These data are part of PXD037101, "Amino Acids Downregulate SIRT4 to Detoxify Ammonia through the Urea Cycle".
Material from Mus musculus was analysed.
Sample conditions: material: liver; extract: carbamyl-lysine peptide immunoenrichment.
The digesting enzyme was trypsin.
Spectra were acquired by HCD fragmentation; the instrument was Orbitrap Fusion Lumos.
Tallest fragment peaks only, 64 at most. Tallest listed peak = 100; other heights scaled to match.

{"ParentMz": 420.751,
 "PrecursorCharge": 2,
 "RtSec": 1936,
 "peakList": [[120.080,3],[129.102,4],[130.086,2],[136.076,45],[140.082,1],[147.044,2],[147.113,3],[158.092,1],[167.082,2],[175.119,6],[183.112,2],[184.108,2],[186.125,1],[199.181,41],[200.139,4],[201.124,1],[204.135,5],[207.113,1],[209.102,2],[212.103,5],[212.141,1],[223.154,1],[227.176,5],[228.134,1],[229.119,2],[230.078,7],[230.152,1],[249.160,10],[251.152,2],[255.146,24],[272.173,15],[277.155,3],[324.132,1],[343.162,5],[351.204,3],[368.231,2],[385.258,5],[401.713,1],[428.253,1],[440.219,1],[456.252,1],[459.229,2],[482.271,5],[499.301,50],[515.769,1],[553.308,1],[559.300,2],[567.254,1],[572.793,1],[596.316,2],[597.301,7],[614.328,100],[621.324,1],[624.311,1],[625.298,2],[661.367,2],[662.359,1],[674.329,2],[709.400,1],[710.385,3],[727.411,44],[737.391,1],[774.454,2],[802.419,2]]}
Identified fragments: 158.092: y1-NH3 | 175.119: y1 | 199.181: a2 | 200.139: internal-NL-CO | 201.124: internal-LD-CO | 227.176: b2 | 228.134: internal-NL | 229.119: internal-LD | 230.078: internal-DN | 255.146: y2-NH3 | 272.173: y2 | 343.162: internal-LDN | 368.231: y3-NH3 | 385.258: y3 | 428.253: a4 | 440.219: internal-DNLP | 456.252: b4 | 482.271: y4-NH3 | 499.301: y4 | 596.316: y5-H2O | 597.301: y5-NH3 | 614.328: y5 | 709.400: y6-H2O | 710.385: y6-NH3 | 727.411: y6
Peptide: LLDNLPR 0.95
Modified residues: none
Calculated mass: 839.4865 Da
Matched intensity: 73%
Backbone bonds with an ion: 6 of 6
Observed mass: 839.487 Da